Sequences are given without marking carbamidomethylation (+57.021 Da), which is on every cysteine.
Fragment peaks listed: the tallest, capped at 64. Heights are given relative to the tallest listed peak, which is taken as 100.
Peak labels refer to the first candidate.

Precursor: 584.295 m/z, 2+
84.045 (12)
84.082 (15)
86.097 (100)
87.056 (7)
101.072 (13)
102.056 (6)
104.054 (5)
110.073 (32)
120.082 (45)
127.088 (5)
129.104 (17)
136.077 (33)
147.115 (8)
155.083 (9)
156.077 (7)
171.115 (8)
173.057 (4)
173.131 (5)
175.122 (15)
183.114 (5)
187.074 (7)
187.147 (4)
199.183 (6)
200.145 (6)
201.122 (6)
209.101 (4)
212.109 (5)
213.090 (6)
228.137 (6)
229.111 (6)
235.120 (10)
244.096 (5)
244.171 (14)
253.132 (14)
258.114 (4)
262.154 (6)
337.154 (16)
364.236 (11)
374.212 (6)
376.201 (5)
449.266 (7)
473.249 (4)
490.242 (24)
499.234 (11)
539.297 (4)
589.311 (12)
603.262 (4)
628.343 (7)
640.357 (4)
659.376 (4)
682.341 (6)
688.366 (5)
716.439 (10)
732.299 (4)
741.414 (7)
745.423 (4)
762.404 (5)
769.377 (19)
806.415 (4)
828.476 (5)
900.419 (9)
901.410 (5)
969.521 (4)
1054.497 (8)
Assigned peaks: 175.122: y1 +R; 262.154: y2 +S; 682.341: y5 +CFI; 769.377: y6 +S; 900.419: y7 +M; 499.234: y8++ +P; 1054.497: y9 +G; 171.115: b2 +IG; 490.242: y8-H2O++; 86.097: L/I immonium; 104.054: M immonium; 120.082: F immonium
Match: IGPMSCFISR (secure)
Elemental formula: C50H82N14O14S2
Calculated monoisotopic mass: 1166.5576 Da
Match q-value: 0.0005
Precursor neutral mass: 1166.575 Da
Termini: one end was not made by the enzyme
Order not shown by the fragments: C6-I8

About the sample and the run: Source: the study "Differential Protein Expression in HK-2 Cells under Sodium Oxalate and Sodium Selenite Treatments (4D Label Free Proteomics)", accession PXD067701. Organism(s): Homo sapiens. Experimental condition: strain: HK-2; material: cells. Enzyme used for proteolysis: trypsin. Mass spectrometer: Q Exactive. Fragmentation method: HCD.